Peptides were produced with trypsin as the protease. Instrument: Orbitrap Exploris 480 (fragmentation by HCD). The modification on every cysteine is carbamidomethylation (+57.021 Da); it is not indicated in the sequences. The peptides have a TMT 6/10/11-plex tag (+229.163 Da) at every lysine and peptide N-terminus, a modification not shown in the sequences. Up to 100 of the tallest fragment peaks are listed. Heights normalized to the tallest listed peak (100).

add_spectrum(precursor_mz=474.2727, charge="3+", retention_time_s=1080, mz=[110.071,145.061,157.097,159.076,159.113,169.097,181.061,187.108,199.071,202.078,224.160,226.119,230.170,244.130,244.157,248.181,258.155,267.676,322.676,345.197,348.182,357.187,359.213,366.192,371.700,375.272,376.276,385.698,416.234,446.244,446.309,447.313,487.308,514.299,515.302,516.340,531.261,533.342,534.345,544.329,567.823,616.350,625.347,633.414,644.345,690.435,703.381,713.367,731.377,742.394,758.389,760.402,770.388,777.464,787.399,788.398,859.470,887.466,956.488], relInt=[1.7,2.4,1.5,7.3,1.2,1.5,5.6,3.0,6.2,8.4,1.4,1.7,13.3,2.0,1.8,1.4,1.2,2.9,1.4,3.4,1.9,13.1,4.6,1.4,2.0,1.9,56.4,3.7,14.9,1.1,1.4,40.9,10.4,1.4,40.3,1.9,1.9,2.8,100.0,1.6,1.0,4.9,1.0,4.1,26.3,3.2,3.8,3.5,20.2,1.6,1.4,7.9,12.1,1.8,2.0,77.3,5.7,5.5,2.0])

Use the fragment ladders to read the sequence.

At charge 3+, a precursor m/z of 474.2727 gives a neutral mass of 1419.796 Da.

The y series is read from the C-terminus and starts from water plus a proton (19.018):
y1 376.276: +357.258 = K(+229.16)
y2 447.313: +71.037 = A
y3 534.345: +87.032 = S
y4 633.414: +99.069 = V
y5 690.435: +57.021 = G
y6 777.464: +87.029 = S
Taking the last y ion from MH+ leaves 643.34 = a gap (residues unknown)

The b ions, taken from the N-terminus, build up from a proton (1.007):
b1 359.213: +358.206 = E with the terminal +229.16
b2 416.234: +57.021 = G
b3 515.302: +99.068 = V
b4 644.345: +129.043 = E
b5 731.377: +87.032 = S
b6 788.398: +57.021 = G
b7 887.466: +99.068 = V
Taking water and the last b ion from MH+ leaves 515.33 = a gap (residues unknown)

Spectrum assigned to EGVESGVSAK (calc. 1419.798 Da).

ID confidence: almost certain, 99%
Ion assignments:
ion	m/z
y1	376.276
y2	447.313
y2++	224.160
y3	534.345
y3++	267.676
y4	633.414
y5	690.435
y6	777.464
b1	359.213
b2	416.234
b3	515.302
b4	644.345
b5	731.377
b6	788.398
b7	887.466
y3-H2O	516.340
b5-H2O	713.367
b6-H2O	770.388
b8-H2O	956.488
a3	487.308
a4	616.350
a5	703.381
a6	760.402
a7	859.470
internal SG	145.061
internal GV	157.097
internal SA	159.076
internal VS-CO	159.113
internal VS-H2O	169.097
internal VS	187.108
internal SGV-H2O	226.119
internal SGV	244.130
cleaved tag	230.170